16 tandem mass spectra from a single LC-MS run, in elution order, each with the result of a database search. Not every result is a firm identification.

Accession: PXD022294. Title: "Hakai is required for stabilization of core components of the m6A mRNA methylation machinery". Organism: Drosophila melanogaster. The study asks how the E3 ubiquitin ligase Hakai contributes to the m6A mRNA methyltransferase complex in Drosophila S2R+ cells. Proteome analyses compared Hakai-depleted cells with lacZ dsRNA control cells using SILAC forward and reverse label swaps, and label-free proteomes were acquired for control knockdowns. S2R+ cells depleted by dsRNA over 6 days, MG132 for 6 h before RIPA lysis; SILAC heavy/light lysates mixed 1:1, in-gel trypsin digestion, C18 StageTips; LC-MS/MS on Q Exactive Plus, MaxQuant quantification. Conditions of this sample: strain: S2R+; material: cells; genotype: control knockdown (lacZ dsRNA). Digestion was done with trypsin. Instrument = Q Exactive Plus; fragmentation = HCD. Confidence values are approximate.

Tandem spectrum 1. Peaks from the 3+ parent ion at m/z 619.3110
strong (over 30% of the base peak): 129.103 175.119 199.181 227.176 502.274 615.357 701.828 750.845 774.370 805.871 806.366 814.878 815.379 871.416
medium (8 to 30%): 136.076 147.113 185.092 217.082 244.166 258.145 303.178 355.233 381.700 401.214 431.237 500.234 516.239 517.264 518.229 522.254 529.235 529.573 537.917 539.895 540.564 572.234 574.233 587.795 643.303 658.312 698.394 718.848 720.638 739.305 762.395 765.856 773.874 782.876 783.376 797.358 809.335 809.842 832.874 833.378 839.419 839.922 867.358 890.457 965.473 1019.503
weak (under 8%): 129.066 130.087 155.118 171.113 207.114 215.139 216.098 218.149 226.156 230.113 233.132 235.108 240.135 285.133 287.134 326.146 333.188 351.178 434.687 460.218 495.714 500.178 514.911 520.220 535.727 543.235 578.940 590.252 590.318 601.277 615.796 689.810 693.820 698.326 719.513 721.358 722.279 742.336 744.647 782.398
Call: LLQSQHEEQM(+15.99)LAQQR with an M+1 precursor [99%]
Ions assigned: 175.12 y1+, 303.18 y2+, 431.24 y3+, 502.27 y4+, 615.36 y5+, 762.40 y6+, 381.70 y6++, 890.46 y7+, 1019.50 y8+, 643.30 y10++, 750.85 y12++, 814.88 y13++, 871.42 y14++, 227.18 b2+, 355.23 b3+, 965.47 b8+, 698.39 y6-CH4SO+, 698.33 y11-H2O++, 718.85 y12-CH4SO++, 742.34 y12-NH3++, 782.88 y13-CH4SO++, 805.87 y13-H2O++, 806.37 y13-NH3++, 839.42 y14-CH4SO++, 199.18 a2+, 216.10 int QS, 518.23 int EQM(+15.99)L, 783.38 y13-CH4SO++ 13C, 815.38 y13++ 13C, 839.92 y14-CH4SO++ 13C

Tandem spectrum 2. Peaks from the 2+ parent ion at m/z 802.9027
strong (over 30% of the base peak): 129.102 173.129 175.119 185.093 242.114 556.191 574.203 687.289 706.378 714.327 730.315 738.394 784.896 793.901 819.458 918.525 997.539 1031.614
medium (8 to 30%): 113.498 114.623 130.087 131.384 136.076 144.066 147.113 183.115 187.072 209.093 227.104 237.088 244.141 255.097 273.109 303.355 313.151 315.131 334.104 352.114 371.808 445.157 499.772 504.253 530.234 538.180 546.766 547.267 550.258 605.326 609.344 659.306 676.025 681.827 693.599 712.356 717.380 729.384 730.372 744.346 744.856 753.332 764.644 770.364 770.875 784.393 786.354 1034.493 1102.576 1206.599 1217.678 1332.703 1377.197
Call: (+42.01)-ETDGEIVITSEKNK [85%]
Ions assigned: 147.11 y1+, 605.33 y5+, 706.38 y6+, 819.46 y7+, 918.53 y8+, 1031.61 y9+, 1217.68 y11+, 609.34 y11++, 1332.70 y12+, 717.38 y13++, 273.11 b2+, 445.16 b4+, 574.20 b5+, 687.29 b6+, 786.35 b7+, 129.10 y1-H2O+, 130.09 y1-NH3+, 255.10 b2-H2O+, 556.19 b5-H2O+, 144.07 a1+, 793.90 precursor-H2O++

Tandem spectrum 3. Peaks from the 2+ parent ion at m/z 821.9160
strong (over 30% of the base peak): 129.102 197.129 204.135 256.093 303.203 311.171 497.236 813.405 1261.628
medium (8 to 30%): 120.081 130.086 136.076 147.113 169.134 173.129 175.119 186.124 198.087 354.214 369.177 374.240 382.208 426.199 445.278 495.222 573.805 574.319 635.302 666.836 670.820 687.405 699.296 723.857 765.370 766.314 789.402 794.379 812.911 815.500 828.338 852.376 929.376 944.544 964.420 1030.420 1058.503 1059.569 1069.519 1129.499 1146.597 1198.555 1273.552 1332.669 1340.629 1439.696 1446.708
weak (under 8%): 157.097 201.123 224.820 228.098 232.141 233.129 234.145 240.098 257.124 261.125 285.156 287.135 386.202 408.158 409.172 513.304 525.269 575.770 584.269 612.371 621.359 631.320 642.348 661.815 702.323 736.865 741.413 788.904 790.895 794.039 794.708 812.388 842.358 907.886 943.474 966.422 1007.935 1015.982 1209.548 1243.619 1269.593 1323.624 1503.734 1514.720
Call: (+26.02)-LGNADSDEKLEAAVGK [85%]
Ions assigned: 147.11 y1+, 204.14 y2+, 303.20 y3+, 374.24 y4+, 445.28 y5+, 574.32 y6+, 687.41 y7+, 815.50 y8+, 944.54 y9+, 1059.57 y10+, 1146.60 y11+, 573.81 y11++, 1261.63 y12+, 631.32 y12++, 1332.67 y13+, 666.84 y13++, 1446.71 y14+, 723.86 y14++, 1503.73 y15+, 197.13 b2+, 311.17 b3+, 382.21 b4+, 497.24 b5+, 584.27 b6+, 699.30 b7+, 828.34 b8+, 1069.52 b10+, 1198.56 b11+, 1269.59 b12+, 635.30 b12++, 1340.63 b13+, 670.82 b13++, 1439.70 b14+, 129.10 y1-H2O+, 130.09 y1-NH3+, 186.12 y2-H2O+, 1243.62 y12-H2O+, 661.82 b13-H2O++, 169.13 a2+, 354.21 a4+, 812.91 precursor-H2O++, 813.41 precursor-NH3++, 157.10 int VG

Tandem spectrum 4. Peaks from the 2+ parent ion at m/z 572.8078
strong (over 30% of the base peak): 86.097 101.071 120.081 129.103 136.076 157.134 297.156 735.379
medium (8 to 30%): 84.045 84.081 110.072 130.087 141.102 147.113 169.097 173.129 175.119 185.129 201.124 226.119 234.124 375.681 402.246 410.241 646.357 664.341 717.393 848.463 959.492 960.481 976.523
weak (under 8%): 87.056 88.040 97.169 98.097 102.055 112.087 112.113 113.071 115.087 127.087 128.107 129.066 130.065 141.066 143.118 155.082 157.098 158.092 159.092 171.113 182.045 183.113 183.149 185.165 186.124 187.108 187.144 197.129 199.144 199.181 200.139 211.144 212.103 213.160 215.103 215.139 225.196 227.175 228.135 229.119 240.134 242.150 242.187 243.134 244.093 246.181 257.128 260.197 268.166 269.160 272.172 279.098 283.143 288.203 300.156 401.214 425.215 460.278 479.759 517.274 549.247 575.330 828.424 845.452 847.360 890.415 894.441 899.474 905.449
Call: (+26.02)-AAQLAFDNLR [85%]
Ions assigned: 175.12 y1+, 288.20 y2+, 402.25 y3+, 517.27 y4+, 664.34 y5+, 735.38 y6+, 848.46 y7+, 976.52 y8+, 169.10 b2+, 297.16 b3+, 410.24 b4+, 158.09 y1-NH3+, 959.49 y8-NH3+, 479.76 y8-H2O++, 141.10 a2+, 269.16 a3+, 157.13 int LA-CO, 185.13 int LA, 200.14 int NL-CO, 228.14 int NL, 242.15 int QL, 84.05 imm(Q-NH3), 86.10 imm(L/I), 87.06 imm(N), 88.04 imm(D), 101.07 imm(Q), 112.09 imm(R-NH3), 120.08 imm(F)

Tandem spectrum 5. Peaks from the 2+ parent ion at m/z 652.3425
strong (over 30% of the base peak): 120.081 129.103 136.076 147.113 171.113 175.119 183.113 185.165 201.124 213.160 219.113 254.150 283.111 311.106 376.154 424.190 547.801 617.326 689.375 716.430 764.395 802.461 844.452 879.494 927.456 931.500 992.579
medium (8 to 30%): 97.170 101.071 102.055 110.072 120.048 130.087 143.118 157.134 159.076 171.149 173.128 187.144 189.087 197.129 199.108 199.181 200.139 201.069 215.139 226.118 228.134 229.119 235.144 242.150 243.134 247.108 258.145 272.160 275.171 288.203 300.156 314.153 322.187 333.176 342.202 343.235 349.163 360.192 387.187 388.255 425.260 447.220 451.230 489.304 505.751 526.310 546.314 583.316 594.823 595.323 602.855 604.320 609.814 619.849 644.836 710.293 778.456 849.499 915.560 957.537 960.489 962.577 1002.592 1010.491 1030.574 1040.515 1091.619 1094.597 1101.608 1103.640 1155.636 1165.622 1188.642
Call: M(+15.99)YLYNLTLQK with an M+1 precursor [99%]
Ions assigned: 147.11 y1+, 275.17 y2+, 388.26 y3+, 489.30 y4+, 716.43 y6+, 879.49 y7+, 992.58 y8+, 1155.64 y9+, 311.11 b2+, 424.19 b3+, 129.10 y1-H2O+, 130.09 y1-NH3+, 258.15 y2-NH3+, 247.11 b2-CH4SO+, 360.19 b3-CH4SO+, 120.05 a1+, 283.11 a2+, 101.07 imm(Q), 136.08 imm(Y)

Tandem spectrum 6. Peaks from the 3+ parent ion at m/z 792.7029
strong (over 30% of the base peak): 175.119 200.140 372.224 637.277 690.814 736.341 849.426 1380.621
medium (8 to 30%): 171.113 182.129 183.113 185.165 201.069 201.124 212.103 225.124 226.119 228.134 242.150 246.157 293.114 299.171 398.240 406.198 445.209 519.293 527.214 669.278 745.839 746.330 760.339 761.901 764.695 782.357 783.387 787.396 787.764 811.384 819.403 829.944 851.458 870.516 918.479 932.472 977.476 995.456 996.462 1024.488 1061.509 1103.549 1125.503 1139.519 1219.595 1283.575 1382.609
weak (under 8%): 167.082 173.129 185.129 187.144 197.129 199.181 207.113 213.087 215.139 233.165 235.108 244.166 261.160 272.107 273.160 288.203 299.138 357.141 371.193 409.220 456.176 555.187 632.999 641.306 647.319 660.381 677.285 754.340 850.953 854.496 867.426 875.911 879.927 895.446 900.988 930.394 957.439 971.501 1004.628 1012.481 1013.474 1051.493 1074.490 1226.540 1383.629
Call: QVAYYELQPGSDELIC(+125.05)HER with an M+1 precursor [99%]
Ions assigned: 175.12 y1+, 669.28 y4+, 782.36 y5+, 895.45 y6+, 1024.49 y7+, 1139.52 y8+, 1226.54 y9+, 1283.58 y10+, 1380.62 y11+, 690.81 y11++, 811.38 y13++, 875.91 y14++, 957.44 y15++, 1074.49 y17++, 228.13 b2+, 299.17 b3+, 754.34 b6+, 867.43 b7+, 745.84 y12-H2O++, 746.33 y12-NH3++, 445.21 b4-NH3+, 977.48 b8-H2O+, 200.14 a2+, 171.11 int VA, 207.11 int AY-CO, 226.12 int QP, 235.11 int AY, 242.15 int LQ, 293.11 int YE, 357.14 int PGSD, 371.19 int ELQ, 406.20 int YEL, 456.18 int YYE, 527.21 int AYYE

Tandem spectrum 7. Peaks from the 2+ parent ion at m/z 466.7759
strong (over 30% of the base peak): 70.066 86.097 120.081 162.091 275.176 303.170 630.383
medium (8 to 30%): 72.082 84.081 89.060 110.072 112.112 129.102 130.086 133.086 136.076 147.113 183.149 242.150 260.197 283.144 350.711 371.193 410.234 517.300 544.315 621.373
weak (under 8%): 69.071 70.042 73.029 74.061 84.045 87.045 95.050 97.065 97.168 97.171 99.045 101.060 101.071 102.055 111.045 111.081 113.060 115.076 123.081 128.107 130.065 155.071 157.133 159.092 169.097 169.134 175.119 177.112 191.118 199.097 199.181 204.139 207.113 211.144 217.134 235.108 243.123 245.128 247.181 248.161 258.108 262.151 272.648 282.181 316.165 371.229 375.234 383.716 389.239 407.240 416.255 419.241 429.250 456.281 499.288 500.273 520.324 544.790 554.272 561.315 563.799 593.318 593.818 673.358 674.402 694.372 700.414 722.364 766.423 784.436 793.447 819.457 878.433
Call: (+26.02)-IYLQEIK [85%]
Ions assigned: 147.11 y1+, 260.20 y2+, 389.24 y3+, 517.30 y4+, 630.38 y5+, 793.45 y6+, 303.17 b2+, 416.26 b3+, 544.32 b4+, 673.36 b5+, 129.10 y1-H2O+, 130.09 y1-NH3+, 371.23 y3-H2O+, 499.29 y4-H2O+, 500.27 y4-NH3+, 112.11 a1+, 275.18 a2+, 371.19 int LQE, 84.05 imm(E-H2O), 84.08 imm(K-NH3), 86.10 imm(L/I), 101.07 imm(Q), 102.06 imm(E), 136.08 imm(Y)

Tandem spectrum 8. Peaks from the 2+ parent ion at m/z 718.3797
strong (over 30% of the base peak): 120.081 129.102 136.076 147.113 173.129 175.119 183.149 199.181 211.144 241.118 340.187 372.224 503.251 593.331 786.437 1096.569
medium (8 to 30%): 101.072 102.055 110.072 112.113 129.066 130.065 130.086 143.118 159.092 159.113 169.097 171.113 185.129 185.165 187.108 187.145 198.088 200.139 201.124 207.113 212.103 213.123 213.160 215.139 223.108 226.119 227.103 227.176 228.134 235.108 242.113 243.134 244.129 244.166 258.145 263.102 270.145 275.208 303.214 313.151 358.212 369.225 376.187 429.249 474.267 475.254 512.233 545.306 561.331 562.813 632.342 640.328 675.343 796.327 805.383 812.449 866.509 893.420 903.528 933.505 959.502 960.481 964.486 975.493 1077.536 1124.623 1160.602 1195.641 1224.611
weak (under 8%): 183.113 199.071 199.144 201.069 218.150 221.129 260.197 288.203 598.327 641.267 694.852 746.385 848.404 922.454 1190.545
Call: (+26.02)-VDVYFPAIDDKK [85%]
Ions assigned: 147.11 y1+, 275.21 y2+, 786.44 y7+, 933.51 y8+, 1096.57 y9+, 1195.64 y10+, 598.33 y10++, 241.12 b2+, 340.19 b3+, 503.25 b4+, 129.10 y1-H2O+, 130.09 y1-NH3+, 372.22 y3-H2O+, 223.11 b2-H2O+, 213.12 a2+, 475.25 a4+, 429.25 int FPAI, 512.23 int PAIDD, 640.33 int PAIDDK, 120.08 imm(F), 136.08 imm(Y)

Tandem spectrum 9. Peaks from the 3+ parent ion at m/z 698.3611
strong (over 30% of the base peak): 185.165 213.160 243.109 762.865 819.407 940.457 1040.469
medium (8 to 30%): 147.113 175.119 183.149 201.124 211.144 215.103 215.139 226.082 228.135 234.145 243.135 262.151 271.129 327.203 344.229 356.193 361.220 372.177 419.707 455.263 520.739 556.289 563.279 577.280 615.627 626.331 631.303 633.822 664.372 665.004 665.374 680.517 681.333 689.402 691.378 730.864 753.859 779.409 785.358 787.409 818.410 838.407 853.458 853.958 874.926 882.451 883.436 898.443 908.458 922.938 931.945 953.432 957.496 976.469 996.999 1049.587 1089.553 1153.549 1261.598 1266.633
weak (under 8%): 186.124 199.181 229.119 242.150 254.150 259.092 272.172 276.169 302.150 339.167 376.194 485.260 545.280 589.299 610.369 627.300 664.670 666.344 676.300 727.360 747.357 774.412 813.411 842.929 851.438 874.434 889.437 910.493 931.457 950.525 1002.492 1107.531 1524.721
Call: VLNQLEELLSDM(+15.99)KSDVSR with an M+1 precursor [99%]
Ions assigned: 175.12 y1+, 262.15 y2+, 361.22 y3+, 563.28 y5+, 691.38 y6+, 838.41 y7+, 419.71 y7++, 953.43 y8+, 1040.47 y9+, 520.74 y9++, 1153.55 y10+, 577.28 y10++, 1266.63 y11+, 633.82 y11++, 1524.72 y13+, 762.87 y13++, 819.41 y14++, 883.44 y15++, 940.46 y16++, 997.00 y17++, 665.00 y17+++, 213.16 b2+, 327.20 b3+, 455.26 b4+, 774.41 y7-CH4SO+, 889.44 y8-CH4SO+, 976.47 y9-CH4SO+, 1089.55 y10-CH4SO+, 545.28 y10-CH4SO++, 730.86 y13-CH4SO++, 753.86 y13-H2O++, 787.41 y14-CH4SO++, 851.44 y15-CH4SO++, 874.43 y15-H2O++, 874.93 y15-NH3++, 908.46 y16-CH4SO++, 931.46 y16-H2O++, 931.95 y16-NH3++, 185.17 a2+, 201.12 int LS, 215.10 int DV, 215.14 int LE-CO, 228.14 int LN, 242.15 int QL, 243.11 int NQ, 243.14 int LE, 259.09 int EE, 356.19 int LNQ, 372.18 int LEE, 485.26 int LEEL

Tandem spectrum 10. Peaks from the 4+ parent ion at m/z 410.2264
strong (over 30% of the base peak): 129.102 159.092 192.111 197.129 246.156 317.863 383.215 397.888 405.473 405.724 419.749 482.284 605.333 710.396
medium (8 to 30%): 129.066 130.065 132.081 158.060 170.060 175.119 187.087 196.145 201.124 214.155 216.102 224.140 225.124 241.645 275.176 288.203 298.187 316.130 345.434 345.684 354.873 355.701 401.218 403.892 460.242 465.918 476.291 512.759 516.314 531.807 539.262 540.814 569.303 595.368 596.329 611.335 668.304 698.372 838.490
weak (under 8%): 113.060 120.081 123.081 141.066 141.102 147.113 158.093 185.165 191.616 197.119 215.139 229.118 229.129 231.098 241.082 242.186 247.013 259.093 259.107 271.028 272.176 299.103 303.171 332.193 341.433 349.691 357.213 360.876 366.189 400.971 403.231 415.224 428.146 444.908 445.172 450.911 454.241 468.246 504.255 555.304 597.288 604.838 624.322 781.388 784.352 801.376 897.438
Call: QLWEELKDLVHAR with an M+1 precursor [99%]
Ions assigned: 175.12 y1+, 246.16 y2+, 383.22 y3+, 192.11 y3++, 482.28 y4+, 241.65 y4++, 595.37 y5+, 298.19 y5++, 710.40 y6+, 355.70 y6++, 838.49 y7+, 419.75 y7++, 476.29 y8++, 317.86 y8+++, 540.81 y9++, 360.88 y9+++, 605.33 y10++, 403.89 y10+++, 303.17 y10++++, 698.37 y11++, 465.92 y11+++, 349.69 y11++++, 158.09 y1-NH3+, 229.13 y2-NH3+, 366.19 y3-NH3+, 531.81 y9-H2O++, 596.33 y10-H2O++, 224.14 b2-H2O+, 225.12 b2-NH3+, 539.26 b4-H2O+, 668.30 b5-H2O+, 781.39 b6-H2O+, 512.76 b8-H2O++, 569.30 b9-H2O++, 214.16 a2+, 405.47 precursor-H2O++++, 405.72 precursor-NH3++++, 201.12 int DL-CO, 229.12 int DL, 231.10 int EE-CO, 241.08 int EE-H2O, 242.19 int LK, 259.09 int EE, 316.13 int WE, 357.21 int LKD, 445.17 int WEE, 159.09 imm(W)

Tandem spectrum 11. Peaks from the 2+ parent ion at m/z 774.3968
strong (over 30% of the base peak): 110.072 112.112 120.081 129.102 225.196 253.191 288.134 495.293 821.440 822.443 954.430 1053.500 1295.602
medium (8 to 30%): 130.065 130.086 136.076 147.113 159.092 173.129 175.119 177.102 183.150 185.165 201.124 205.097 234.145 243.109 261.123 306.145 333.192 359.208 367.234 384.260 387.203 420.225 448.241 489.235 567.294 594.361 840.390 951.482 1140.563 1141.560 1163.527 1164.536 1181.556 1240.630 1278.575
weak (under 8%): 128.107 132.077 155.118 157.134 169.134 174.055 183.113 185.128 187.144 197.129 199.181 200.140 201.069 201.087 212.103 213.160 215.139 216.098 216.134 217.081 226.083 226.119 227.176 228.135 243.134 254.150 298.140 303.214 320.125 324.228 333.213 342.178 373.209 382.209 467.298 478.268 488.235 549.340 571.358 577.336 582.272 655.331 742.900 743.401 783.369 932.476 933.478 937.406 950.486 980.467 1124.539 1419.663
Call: (+26.02)-LLNQVNGSEFSWK [60%]
Ions assigned: 147.11 y1+, 333.19 y2+, 420.23 y3+, 567.29 y4+, 783.37 y6+, 840.39 y7+, 954.43 y8+, 1053.50 y9+, 1181.56 y10+, 1295.60 y11+, 253.19 b2+, 367.23 b3+, 495.29 b4+, 594.36 b5+, 129.10 y1-H2O+, 130.09 y1-NH3+, 937.41 y8-NH3+, 1164.54 y10-NH3+, 582.27 y10-H2O++, 1278.58 y11-NH3+, 478.27 b4-NH3+, 577.34 b5-NH3+, 112.11 a1+, 225.20 a2+, 467.30 a4+, 200.14 int LN-CO, 217.08 int SE, 228.14 int LN, 243.11 int NQ, 342.18 int NQV, 120.08 imm(F), 159.09 imm(W)

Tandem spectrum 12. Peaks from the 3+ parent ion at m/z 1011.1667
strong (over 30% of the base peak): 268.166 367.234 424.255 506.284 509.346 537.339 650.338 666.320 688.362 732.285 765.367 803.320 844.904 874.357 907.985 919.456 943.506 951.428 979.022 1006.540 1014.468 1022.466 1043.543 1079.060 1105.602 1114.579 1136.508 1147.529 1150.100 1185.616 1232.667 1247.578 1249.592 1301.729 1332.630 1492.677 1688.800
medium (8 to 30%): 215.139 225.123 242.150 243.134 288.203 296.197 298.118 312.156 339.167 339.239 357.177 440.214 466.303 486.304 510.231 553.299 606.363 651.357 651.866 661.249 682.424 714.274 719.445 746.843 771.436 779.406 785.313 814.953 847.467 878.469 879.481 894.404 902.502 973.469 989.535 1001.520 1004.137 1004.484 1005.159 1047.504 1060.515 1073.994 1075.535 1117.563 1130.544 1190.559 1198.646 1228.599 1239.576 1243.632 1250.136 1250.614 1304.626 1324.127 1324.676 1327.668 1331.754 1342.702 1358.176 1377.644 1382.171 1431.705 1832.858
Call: APVVGISIFDQAGSPVDQLNAGEN(+0.98)GSPPHR with an M+1 precursor [85%]
Ions assigned: 506.28 y4+, 650.34 y6+, 765.37 y7+, 894.40 y8+, 951.43 y9+, 1022.47 y10+, 1136.51 y11+, 1249.59 y12+, 1377.64 y13+, 1492.68 y14+, 746.84 y14++, 1688.80 y16+, 844.90 y16++, 1832.86 y18+, 1073.99 y21++, 1147.53 y22++, 1247.58 y24++, 1332.63 y26++, 1382.17 y27++, 1431.71 y28++, 268.17 b3+, 367.23 b4+, 424.26 b5+, 537.34 b6+, 1198.65 b12+, 1342.70 b14+, 1324.13 y26-NH3++, 606.36 b7-H2O+, 719.45 b8-H2O+, 339.24 a4+, 509.35 a6+, 1005.16 precursor-NH3+++, 296.20 int PVV, 312.16 int PVD, 339.17 int GSPP, 357.18 int DQL, 440.21 int PVDQ, 466.30 int PVVGI, 553.30 int PVDQL

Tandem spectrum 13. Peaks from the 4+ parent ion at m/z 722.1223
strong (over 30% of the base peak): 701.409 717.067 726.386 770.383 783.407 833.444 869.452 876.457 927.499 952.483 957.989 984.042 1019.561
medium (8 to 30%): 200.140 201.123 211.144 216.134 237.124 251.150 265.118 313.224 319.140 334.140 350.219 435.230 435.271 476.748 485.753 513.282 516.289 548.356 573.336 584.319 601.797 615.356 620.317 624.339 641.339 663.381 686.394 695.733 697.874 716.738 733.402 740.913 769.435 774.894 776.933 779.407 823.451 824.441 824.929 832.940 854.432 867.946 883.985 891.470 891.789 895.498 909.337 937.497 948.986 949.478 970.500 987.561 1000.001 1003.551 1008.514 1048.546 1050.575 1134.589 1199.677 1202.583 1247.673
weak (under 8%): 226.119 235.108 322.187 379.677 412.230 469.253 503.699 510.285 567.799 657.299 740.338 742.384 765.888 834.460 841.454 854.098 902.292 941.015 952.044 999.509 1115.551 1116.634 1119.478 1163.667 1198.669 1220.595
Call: LVHYAGEVTYSVNGFLDKNNDLLFR with an M+1 precursor [99%]
Ions assigned: 322.19 y2+, 435.27 y3+, 548.36 y4+, 663.38 y5+, 891.47 y7+, 1019.56 y8+, 510.29 y8++, 1134.59 y9+, 567.80 y9++, 1247.67 y10+, 624.34 y10++, 697.87 y11++, 726.39 y12++, 783.41 y13++, 832.94 y14++, 876.46 y15++, 957.99 y16++, 1008.51 y17++, 350.22 b3+, 513.28 b4+, 584.32 b5+, 641.34 b6+, 770.38 b7+, 869.45 b8+, 435.23 b8++, 970.50 b9+, 485.75 b9++, 1220.60 b11+, 774.89 y13-NH3++, 867.95 y15-NH3++, 948.99 y16-H2O++, 949.48 y16-NH3++, 999.51 y17-H2O++, 1000.00 y17-NH3++, 952.48 b9-H2O+, 476.75 b9-H2O++, 1115.55 b10-H2O+, 1202.58 b11-H2O+, 601.80 b11-H2O++, 742.38 a7+, 841.45 a8+, 201.12 int VT, 235.11 int YA, 237.12 int TY-CO, 265.12 int TY, 319.14 int NGF, 833.44 y14++ 13C

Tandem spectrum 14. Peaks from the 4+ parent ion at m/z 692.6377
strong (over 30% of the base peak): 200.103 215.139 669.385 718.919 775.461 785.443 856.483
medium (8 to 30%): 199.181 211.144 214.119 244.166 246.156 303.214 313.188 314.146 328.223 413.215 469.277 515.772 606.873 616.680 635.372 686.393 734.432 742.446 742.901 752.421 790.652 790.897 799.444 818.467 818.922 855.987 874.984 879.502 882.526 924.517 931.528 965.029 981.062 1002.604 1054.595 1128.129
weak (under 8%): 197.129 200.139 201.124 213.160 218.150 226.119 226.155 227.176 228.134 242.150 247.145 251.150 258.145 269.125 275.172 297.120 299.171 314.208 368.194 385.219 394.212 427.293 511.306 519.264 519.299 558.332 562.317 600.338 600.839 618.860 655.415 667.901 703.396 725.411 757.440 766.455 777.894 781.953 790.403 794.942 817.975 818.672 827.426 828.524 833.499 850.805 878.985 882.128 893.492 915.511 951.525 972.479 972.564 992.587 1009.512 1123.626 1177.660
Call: AQNVVFFLHLLGLDTAGHVHKPGAPK with an M+1 precursor [99%]
Ions assigned: 244.17 y2+, 469.28 y5+, 734.43 y7+, 833.50 y8+, 600.34 y12++, 742.90 y15++, 799.44 y16++, 855.99 y17++, 924.52 y18++, 616.68 y18+++, 981.06 y19++, 1054.60 y20++, 703.40 y20+++, 1128.13 y21++, 752.42 y21+++, 1177.66 y22++, 785.44 y22+++, 818.47 y23+++, 856.48 y24+++, 200.10 b2+, 314.15 b3+, 413.22 b4+, 226.16 y2-H2O+, 915.51 y18-H2O++, 297.12 b3-NH3+, 385.22 a4+, 226.12 int PGA, 313.19 int NVV, 394.21 int VFF, 511.31 int FLHL, 600.84 y12++ 13C

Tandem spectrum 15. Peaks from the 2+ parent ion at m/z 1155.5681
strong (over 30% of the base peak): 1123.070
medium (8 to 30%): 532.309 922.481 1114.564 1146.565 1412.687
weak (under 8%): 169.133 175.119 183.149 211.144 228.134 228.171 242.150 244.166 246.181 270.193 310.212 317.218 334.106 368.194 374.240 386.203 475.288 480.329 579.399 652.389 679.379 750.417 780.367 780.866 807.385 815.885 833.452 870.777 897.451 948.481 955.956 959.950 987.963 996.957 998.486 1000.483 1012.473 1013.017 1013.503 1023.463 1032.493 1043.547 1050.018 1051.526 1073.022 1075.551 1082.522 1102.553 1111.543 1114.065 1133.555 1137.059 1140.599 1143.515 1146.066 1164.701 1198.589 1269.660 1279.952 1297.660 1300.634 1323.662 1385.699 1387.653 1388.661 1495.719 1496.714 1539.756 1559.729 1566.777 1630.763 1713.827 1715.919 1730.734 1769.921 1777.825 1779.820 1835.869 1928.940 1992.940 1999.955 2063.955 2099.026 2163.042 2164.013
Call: RLPIVC(+125.05)DEFVDM(+15.99)AFGTGAVK with an M+1 precursor [99%]
Ions assigned: 246.18 y2+, 317.22 y3+, 374.24 y4+, 475.29 y5+, 532.31 y6+, 679.38 y7+, 750.42 y8+, 897.45 y9+, 1012.47 y10+, 1111.54 y11+, 1387.65 y13+, 1730.73 y15+, 270.19 b2+, 480.33 b4+, 579.40 b5+, 922.48 b7+, 1051.53 b8+, 1198.59 b9+, 1297.66 b10+, 1412.69 b11+, 1559.73 b12+, 780.37 b12++, 1630.76 b13+, 815.89 b13++, 1777.83 b14+, 1992.94 b17+, 996.96 b17++, 2063.96 b18+, 1032.49 b18++, 2163.04 b19+, 228.17 y2-H2O+, 833.45 y9-CH4SO+, 948.48 y10-CH4SO+, 1323.66 y13-CH4SO+, 1495.72 b12-CH4SO+, 1713.83 b14-CH4SO+, 987.96 b17-H2O++, 1999.96 b18-CH4SO+, 2099.03 b19-CH4SO+, 1073.02 b19-H2O++, 1269.66 a10+, 1123.07 precursor-CH4SO++, 1146.07 precursor-H2O++, 1146.57 precursor-NH3++, 183.15 int LP-CO, 211.14 int LP, 228.13 int GAV, 310.21 int PIV, 334.11 int DM(+15.99)A, 780.87 b12++ 13C, 1388.66 y13+ 13C, 1496.71 b12-CH4SO+ 13C

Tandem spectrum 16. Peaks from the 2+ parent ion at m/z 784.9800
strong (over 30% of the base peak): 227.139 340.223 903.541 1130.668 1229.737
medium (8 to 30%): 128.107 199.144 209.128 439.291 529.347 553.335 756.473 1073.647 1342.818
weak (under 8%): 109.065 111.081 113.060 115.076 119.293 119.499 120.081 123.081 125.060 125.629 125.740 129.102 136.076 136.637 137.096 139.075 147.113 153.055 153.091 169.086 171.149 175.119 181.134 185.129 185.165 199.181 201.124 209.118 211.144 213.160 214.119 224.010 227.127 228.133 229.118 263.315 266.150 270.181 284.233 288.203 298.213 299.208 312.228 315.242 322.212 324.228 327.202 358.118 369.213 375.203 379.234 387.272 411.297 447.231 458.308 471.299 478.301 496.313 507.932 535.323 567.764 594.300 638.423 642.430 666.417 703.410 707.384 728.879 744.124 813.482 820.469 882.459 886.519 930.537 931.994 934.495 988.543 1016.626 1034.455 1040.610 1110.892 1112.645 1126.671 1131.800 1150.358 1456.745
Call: (+42.01)-LALVGGIFNLAAVLR [75%]
Ions assigned: 175.12 y1+, 288.20 y2+, 387.27 y3+, 458.31 y4+, 529.35 y5+, 642.43 y6+, 756.47 y7+, 903.54 y8+, 1016.63 y9+, 1073.65 y10+, 1130.67 y11+, 1229.74 y12+, 1342.82 y13+, 227.14 b2+, 340.22 b3+, 439.29 b4+, 496.31 b5+, 553.34 b6+, 666.42 b7+, 813.48 b8+, 1040.61 b10+, 886.52 y8-NH3+, 209.13 b2-H2O+, 322.21 b3-H2O+, 478.30 b5-H2O+, 535.32 b6-H2O+, 128.11 a1+, 199.14 a2+, 312.23 a3+, 411.30 a4+, 638.42 a7+, 185.13 int AL, 185.17 int LV-CO, 213.16 int LV, 214.12 int VGG, 228.13 int NL, 270.18 int LVG, 327.20 int LVGG, 375.20 int IFN, 120.08 imm(F)